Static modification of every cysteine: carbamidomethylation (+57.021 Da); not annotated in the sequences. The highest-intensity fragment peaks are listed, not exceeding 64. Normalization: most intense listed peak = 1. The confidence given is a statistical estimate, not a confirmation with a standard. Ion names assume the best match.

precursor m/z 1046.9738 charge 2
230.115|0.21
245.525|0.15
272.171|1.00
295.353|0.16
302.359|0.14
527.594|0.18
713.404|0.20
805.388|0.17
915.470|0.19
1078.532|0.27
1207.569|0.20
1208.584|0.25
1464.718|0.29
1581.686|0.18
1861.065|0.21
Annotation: 713.404 y6 | 915.470 y8 | 1078.532 y9 | 1207.569 y10 | 1464.718 y13
Candidate: AYSFCGTVEYMAPEVVNR
Posterior probability: 90%
Modifications: only the fixed ones; Formula: C92H137N23O29S2; Calculated monoisotopic mass: 2091.9394 Da; Mass error: -3.0 ppm; Share of listed intensity explained: 30%; Cleavages seen: 5 of 17; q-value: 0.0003; Order not fixed by the main ion series: A1-C5, G6-V8, M11-A12, P13-R18

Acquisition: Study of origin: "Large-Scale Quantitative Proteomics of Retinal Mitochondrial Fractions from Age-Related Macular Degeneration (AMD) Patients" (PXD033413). Biological source: Homo sapiens. Sample details: material: retinal pigment epithelium, organelle-enriched fraction; clinical group: no AMD (Minnesota Grading System stage 1). enzyme=trypsin. For these measurements the instrument was Orbitrap Fusion Lumos.